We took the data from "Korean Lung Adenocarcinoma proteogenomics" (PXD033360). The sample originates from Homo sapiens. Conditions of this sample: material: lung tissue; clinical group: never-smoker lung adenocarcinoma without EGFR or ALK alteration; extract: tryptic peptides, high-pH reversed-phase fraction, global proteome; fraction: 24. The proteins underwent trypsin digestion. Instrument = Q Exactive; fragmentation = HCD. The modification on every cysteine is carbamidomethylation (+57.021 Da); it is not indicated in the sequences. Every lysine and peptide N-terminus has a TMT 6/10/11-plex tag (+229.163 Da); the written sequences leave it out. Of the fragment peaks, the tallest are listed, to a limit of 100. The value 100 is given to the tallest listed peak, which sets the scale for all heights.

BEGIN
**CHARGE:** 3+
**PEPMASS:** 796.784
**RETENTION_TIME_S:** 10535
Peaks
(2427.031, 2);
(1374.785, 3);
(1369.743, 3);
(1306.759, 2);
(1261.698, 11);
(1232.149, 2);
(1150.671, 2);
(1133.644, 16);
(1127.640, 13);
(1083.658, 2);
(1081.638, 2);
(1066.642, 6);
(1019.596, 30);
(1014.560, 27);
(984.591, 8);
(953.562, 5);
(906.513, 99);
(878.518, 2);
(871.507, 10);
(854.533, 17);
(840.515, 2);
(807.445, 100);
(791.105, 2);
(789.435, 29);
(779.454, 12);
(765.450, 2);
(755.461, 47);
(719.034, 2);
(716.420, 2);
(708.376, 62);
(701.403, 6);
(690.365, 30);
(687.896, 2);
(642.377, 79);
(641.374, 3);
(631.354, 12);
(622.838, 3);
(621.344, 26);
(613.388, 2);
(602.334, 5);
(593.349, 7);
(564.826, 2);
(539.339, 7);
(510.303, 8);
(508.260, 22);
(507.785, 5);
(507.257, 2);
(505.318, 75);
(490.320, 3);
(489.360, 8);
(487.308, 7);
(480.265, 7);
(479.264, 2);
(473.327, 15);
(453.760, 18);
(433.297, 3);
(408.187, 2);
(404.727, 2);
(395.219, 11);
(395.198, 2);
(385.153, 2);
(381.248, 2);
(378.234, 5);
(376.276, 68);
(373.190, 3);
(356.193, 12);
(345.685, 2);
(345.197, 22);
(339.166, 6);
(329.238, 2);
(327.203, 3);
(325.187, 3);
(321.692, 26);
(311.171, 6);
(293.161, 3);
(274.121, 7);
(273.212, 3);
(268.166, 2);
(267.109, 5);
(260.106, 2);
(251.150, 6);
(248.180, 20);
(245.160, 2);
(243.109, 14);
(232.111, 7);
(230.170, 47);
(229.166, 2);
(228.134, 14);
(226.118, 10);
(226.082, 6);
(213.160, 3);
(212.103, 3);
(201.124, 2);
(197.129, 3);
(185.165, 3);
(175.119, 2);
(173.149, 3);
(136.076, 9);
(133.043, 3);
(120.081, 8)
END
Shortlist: {"DYLSVVLNQLCVLHEK": "99%"}
PTMs: only the fixed ones
Explained intensity: 79%
Bonds covered: 15 of 15
Protein match: Albumin (ALB, P02768)
Species: Homo sapiens
Neutral mass: 2387.330 Da
Termini: one end was not made by the enzyme
Residues the ladder does not order: none
Peak labels: 807.45 = b5+, 906.51 = b6+, 642.38 = y3+, 505.32 = y2+, 376.28 = y1+, 708.38 = b4+, 230.17 = tag ion, 755.46 = y4+, 1019.60 = b7+, 690.37 = b4-H2O+, 789.44 = b5-H2O+, 1014.56 = y6+, 621.34 = b3+, 321.69 = y3++, 508.26 = b2+, 345.20 = b1+, 854.53 = y5+, 1133.64 = b8+, 243.11 = internal-NQ, 228.13 = internal-LN, 1127.64 = y7+, 779.45 = a5+, 356.19 = internal-LNQ, 1261.70 = b9+, 136.08 = imm. Y, 274.12 = internal-LC, 487.31 = y2-H2O+, 593.35 = a3+, 480.27 = a2+, 232.11 = internal-CV-CO, 251.15 = internal-LH, 267.11 = internal-HE, 378.23 = y4++, 507.79 = y6++, 327.20 = internal-VLN, 213.16 = internal-VL, 185.17 = internal-VL-CO, 1374.79 = b10+, 1369.74 = y9+, 373.19 = internal-LCV, 133.04 = imm. C(cam), 791.11 = p-NH3+++, 201.12 = internal-LS, 260.11 = internal-CV, 878.52 = a6+, 479.26 = internal-VLHE